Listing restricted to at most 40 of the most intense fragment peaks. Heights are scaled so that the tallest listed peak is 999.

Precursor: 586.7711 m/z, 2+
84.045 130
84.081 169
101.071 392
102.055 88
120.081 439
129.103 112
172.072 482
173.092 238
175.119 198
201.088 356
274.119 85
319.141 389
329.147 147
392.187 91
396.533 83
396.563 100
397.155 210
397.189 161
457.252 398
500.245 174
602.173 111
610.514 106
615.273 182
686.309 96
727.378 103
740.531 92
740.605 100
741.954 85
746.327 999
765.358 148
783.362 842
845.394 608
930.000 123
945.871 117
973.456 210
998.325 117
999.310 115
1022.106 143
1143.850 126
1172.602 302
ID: GNFAPAN(deam)HSEK (confidence 0.98)
Elemental formula: C50H73N15O18
Share of listed intensity explained: 36%
Bond coverage: 6 of 10
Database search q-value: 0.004
Order not shown by the fragments: G1-N2, H8-K11
Peak identities:
- 500.245: y4
- 615.273: y5
- 686.309: y6
- 783.362: y7
- 392.187: y7²⁺
- 172.072: b2
- 319.141: b3
- 129.103: y1-H2O
- 765.358: y7-H2O
- 84.045: imm(E-H2O)
- 84.081: imm(K-NH3)
- 102.055: imm(E)
- 120.081: imm(F)

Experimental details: Conditions of this sample: organism: Treponema phagedenis; material: cell pellet. The peptides result from digestion with trypsin. The instrument was Q Exactive.